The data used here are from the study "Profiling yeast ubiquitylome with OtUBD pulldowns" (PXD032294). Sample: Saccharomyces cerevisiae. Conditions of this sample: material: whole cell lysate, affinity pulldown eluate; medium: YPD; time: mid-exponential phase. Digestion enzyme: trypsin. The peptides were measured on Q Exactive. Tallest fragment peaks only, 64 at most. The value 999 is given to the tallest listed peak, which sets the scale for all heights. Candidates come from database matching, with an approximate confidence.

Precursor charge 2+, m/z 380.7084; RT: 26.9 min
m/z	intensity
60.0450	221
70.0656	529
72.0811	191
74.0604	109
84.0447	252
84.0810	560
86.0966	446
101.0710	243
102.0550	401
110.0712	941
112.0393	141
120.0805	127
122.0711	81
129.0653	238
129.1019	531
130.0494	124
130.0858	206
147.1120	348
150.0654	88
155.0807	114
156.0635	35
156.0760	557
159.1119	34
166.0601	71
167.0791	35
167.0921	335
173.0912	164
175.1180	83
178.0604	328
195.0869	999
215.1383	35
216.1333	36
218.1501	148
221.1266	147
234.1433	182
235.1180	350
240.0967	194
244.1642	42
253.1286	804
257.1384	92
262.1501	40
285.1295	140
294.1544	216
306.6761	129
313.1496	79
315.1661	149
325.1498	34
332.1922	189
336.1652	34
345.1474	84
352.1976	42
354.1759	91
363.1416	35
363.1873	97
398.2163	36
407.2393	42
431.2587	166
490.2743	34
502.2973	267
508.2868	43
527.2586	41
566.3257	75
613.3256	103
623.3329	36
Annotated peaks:
m/z 195.0869: b(2)
m/z 110.0712: H immonium
m/z 253.1286: y(2)
m/z 156.0760: y(1)
m/z 70.0656: P immonium
m/z 86.0966: L/I immonium
m/z 235.1180: y(2)-H2O
m/z 167.0921: a(2)
m/z 294.1544: b(3)
m/z 72.0811: V immonium
m/z 74.0604: T immonium
m/z 354.1759: y(3)
m/z 566.3257: y(5)
m/z 508.2868: b(5)
m/z 352.1976: y(6)(2+)
m/z 407.2393: b(4)
m/z 215.1383: int. LT
m/z 490.2743: b(5)-H2O
m/z 336.1652: y(3)-H2O
Proposed sequence: GHVLTPH (confidence 0.99)
Modifications: none; Theoretical neutral mass: 759.4028 Da; Neutral mass: 759.402 Da; Cleavage: one end was not made by the enzyme